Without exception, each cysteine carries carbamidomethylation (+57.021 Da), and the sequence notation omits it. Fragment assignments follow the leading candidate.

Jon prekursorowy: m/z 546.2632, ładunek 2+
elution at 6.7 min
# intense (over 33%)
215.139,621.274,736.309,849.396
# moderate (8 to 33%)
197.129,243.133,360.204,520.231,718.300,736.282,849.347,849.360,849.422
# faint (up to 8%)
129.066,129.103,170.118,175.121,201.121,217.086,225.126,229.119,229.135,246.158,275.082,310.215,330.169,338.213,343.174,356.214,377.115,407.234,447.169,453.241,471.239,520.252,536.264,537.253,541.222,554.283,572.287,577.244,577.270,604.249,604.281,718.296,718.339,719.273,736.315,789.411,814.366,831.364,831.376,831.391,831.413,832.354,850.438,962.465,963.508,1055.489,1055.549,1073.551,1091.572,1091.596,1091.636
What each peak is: 175.121: y1 | 246.158: y2 | 360.204: y3 | 520.231: y4 | 621.274: y5 | 736.309: y6 | 849.396: y7 | 962.465: y8 | 243.133: b2 | 356.214: b3 | 471.239: b4 | 572.287: b5 | 343.174: y3-NH3 | 604.249: y5-NH3 | 718.296: y6-H2O | 719.273: y6-NH3 | 831.376: y7-H2O | 832.354: y7-NH3 | 225.126: b2-H2O | 338.213: b3-H2O | 453.241: b4-H2O | 554.283: b5-H2O | 215.139: a2 | 537.253: precursor-H2O 2+ | 201.121: internal LD-CO | 229.119: internal LD | 275.082: internal CN | 330.169: internal LDT | 377.115: internal DTC | 447.169: internal TCNA
Top hit: EILDTCNAR
Probability correct: 0.99
Mods: only the fixed ones
Chemical formula: C43H74N14O17S
Calculated monoisotopic mass: 1090.5077 Da
Precursor mass error: +3.8 ppm
Bond coverage: 8 of 8
Source protein: Cytochrome b-c1 complex subunit 6 (A0A0K0EI09)
Protein positions: 27-35
Measured neutral mass: 1090.512 Da
Order not fixed by the main ion series: none

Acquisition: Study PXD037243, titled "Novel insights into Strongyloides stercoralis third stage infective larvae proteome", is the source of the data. The sample derives from Strongyloides stercoralis. Conditions of this sample: material: infective third-stage larvae (iL3); time: 3 days agar plate culture; extract: RapiGest SF in TEAB lysate, tryptic digest. Protein cleavage by trypsin. Acquired on TripleTOF 5600.